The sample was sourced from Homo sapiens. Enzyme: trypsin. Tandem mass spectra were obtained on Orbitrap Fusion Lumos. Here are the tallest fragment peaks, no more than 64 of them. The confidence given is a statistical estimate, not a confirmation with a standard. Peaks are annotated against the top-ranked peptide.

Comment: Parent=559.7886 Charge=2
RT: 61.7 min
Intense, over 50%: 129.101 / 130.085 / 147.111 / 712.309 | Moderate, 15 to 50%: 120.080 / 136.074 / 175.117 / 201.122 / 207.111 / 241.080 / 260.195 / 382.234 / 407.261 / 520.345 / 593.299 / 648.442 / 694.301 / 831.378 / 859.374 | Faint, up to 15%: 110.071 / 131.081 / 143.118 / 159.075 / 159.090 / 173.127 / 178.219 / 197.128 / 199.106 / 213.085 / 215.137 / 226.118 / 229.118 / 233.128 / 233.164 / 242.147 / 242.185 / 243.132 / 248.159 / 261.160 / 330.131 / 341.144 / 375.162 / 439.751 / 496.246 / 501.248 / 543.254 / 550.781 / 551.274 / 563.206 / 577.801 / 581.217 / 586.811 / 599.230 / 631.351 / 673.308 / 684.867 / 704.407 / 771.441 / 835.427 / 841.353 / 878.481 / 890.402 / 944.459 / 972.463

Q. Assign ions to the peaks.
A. y1 +K = 147.111 | y2 +L = 260.195 | y3 +F = 407.261 | y4 +L = 520.345 | y5 +K = 648.442 | y6²⁺ +D = 382.234 | y7 +D = 878.481 | y7²⁺ = 439.751 | b2 +[Gln->pyro-Glu]-QE = 241.080 | b5 +DDK = 599.230 | b6 +L = 712.309 | b7 +F = 859.374 | b8 +L = 972.463 | y1-H2O = 129.101 | y1-NH3 = 130.085 | y2-H2O = 242.185 | b5-H2O = 581.217 | b6-H2O = 694.301 | b7-H2O = 841.353 | a2 = 213.085 | a7 = 831.378 | a8 = 944.459 | parent-H2O²⁺ = 550.781 | parent-NH3²⁺ = 551.274 | internal LF-CO = 233.164 | internal LF = 261.160 | imm. F = 120.080

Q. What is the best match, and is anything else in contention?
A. [Gln->pyro-Glu]-QEDDKLFLK [99%]

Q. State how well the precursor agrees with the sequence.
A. Against the calculated m/z of 559.7900, the error is -2.6 ppm.

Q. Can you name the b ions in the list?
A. b2, b5, b6, b7 and b8.